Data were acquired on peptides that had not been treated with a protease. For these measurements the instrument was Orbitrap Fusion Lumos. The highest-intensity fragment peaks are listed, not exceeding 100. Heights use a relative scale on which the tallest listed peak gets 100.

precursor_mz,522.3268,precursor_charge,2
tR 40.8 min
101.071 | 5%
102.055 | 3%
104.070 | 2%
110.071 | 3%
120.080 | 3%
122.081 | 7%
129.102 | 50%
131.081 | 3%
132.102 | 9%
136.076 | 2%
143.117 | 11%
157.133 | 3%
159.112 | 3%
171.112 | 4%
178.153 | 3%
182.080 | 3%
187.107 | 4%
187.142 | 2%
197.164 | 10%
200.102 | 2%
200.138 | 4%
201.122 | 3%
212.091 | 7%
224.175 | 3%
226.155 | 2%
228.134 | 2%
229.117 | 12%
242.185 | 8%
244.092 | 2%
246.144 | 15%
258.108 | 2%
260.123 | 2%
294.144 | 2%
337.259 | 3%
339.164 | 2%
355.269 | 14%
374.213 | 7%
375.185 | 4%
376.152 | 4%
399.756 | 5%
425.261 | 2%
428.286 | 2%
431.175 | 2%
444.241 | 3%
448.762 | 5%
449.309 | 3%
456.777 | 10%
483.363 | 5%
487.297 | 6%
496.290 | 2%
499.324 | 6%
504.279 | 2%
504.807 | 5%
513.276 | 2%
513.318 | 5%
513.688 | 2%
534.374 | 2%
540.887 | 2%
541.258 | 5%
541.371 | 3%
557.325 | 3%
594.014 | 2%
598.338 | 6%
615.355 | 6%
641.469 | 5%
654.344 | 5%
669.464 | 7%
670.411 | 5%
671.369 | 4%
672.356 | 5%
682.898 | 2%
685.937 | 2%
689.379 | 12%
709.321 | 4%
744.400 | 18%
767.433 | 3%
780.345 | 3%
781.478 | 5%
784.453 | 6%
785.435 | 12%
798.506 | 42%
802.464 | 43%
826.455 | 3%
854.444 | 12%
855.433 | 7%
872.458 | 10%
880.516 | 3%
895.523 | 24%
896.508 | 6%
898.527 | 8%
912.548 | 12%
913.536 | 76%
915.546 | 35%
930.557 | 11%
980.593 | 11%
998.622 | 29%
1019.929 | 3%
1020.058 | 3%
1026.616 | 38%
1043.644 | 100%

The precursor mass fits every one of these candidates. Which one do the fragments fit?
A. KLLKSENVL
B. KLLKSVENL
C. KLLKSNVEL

KLLKSVENL (B). b and y ions with a match: 9 for A, 14 for B and 9 for C.

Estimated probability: 99%
Peak annotations: 102.055 (immonium E); 132.102 (y1); 224.175 (b2-18); 228.134 (y2-18); 229.117 (y2-17); 242.185 (b2); 246.144 (y2); 337.259 (b3-18); 355.269 (b3); 375.185 (y3); 399.756 (b7(2+)); 428.286 (internal LKSV); 444.241 (internal KSVE); 456.777 (b8(2+)); 483.363 (b4); 513.318 (precursor-18(2+)); 641.469 (a6); 669.464 (b6); 671.369 (y6-18); 672.356 (y6-17); 689.379 (y6); 781.478 (b7-17); 784.453 (y7-18); 785.435 (y7-17); 798.506 (b7); 802.464 (y7); 895.523 (b8-17); 898.527 (y8-17); 912.548 (b8); 915.546 (y8); 1043.644 (precursor)